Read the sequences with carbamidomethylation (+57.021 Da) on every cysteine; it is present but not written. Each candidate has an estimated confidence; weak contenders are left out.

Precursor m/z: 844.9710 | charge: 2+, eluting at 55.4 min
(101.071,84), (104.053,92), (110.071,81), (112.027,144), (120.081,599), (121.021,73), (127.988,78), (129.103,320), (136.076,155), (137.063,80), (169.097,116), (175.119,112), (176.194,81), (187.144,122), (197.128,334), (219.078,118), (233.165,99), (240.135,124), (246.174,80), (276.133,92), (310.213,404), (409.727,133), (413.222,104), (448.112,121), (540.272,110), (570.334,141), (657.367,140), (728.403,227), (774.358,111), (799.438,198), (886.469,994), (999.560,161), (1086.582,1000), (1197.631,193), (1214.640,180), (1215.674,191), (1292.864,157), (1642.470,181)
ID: ITLFQSISAASPAVQR
Certainty: confident, 99%
Modifications: none
Share of listed intensity explained: 66%
From protein: Uncharacterized protein (TPE_2518, S5ZX13)
Residues: 366-381
Marked peaks: immonium Q = 101.071; immonium F = 120.081; PA internal = 169.097; y1 = 175.119; a2 = 187.144; b2-H2O = 197.128; FQ internal = 276.133; b3-H2O = 310.213; y5 = 570.334; y6 = 657.367; y7 = 728.403; y8 = 799.438; y9 = 886.469; y10 = 999.560; y11 = 1086.582; y12-NH3 = 1197.631; y12 = 1214.640

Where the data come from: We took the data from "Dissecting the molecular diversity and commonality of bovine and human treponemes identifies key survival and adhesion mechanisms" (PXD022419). Recorded for this sample: organism: Treponema pedis; material: cell pellet. Protease used: trypsin. Analysis was carried out on Q Exactive.